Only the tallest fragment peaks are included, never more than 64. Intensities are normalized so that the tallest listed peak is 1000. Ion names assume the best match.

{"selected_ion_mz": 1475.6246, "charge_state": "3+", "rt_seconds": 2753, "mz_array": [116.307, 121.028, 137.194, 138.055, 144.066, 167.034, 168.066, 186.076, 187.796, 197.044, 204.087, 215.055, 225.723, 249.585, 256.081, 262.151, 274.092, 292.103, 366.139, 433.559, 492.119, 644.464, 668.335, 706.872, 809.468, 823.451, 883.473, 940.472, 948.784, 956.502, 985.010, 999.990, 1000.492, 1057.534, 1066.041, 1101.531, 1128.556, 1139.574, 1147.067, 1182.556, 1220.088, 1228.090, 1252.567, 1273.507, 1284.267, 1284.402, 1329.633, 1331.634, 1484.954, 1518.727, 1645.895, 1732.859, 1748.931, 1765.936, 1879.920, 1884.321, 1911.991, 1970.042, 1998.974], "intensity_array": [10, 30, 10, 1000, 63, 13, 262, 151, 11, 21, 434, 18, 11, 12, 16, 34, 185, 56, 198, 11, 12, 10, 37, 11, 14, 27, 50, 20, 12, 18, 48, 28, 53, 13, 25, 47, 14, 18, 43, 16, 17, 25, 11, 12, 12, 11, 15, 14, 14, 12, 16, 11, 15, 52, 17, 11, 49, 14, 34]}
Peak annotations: 138.055 HexNAc fragment, 144.066 HexNAc fragment, 168.066 HexNAc-2H2O, 186.076 HexNAc-H2O, 204.087 HexNAc, 262.151 y2+, 366.139 HexHexNAc, 668.335 y6+, 999.990 Y1++, 1000.492 Y1++ 13C, 1101.531 y10+, 1128.556 b7+, 1182.556 Y3++, 1998.974 Y1+
Best candidate: [TMTpro]-FENQTGFPPPDSR, glycosylated (about 2629 Da of glycan, composition uncertain) 90%
Measured neutral mass: 4423.852 Da

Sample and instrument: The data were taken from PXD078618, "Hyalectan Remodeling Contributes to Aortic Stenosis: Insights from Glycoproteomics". The sample was prepared from Homo sapiens. Experimental condition: material: aortic valve leaflet; extract: guanidine HCl extract, glycopeptide enriched (HILIC-Z); multiplexed groups: control valve, noncalcified and calcified regions of diseased valve, pooled reference. Proteins were digested with trypsin. Run on Orbitrap Ascend, fragmented with HCD.